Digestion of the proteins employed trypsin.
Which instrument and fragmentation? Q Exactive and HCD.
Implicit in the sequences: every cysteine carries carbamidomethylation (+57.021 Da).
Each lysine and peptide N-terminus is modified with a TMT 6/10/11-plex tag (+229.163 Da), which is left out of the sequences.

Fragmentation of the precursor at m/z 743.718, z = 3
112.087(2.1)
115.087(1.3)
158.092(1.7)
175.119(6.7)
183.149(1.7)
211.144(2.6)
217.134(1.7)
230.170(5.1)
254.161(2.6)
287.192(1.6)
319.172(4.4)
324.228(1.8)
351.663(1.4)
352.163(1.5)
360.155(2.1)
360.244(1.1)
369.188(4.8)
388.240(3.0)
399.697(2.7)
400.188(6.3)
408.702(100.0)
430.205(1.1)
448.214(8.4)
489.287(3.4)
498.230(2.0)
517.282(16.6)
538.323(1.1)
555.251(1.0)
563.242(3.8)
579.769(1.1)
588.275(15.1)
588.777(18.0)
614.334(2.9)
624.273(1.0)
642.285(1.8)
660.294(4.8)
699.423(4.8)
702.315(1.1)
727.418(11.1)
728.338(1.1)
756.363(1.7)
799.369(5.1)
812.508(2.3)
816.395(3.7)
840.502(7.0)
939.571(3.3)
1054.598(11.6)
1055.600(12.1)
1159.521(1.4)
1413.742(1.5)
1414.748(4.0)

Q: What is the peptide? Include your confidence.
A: GTEPIIVDPFDPRDEGSR - confident

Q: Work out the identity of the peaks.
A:
ion	m/z
imm. R-NH3	112.087
y1-NH3	158.092
y1	175.119
internal PI-CO	183.149
internal PI	211.144
cleaved tag	230.170
internal PR	254.161
b1	287.192
y3	319.172
internal PII	324.228
y6-NH3++	351.663
internal DPF	360.155
a2	360.244
internal DPR	369.188
b2	388.240
y7-H2O++	399.697
y7-NH3++	400.188
y7++	408.702
y4-H2O	430.205
y4	448.214
a3	489.287
internal PRDE	498.230
b3	517.282
internal PIIVD	538.323
internal PRDEG	555.251
y5	563.242
y10++	588.275
y10++ isotope	588.777
b4	614.334
internal PRDEGS	642.285
a5	699.423
y6-NH3	702.315
b5	727.418
internal PFDPRD	728.338
y7-NH3	799.369
a6	812.508
y7	816.395
b6	840.502
b7	939.571
b8	1054.598
b8 isotope	1055.600
b11	1413.742

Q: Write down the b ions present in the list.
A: b1, b2, b3, b4, b5, b6, b7, b8 and b11.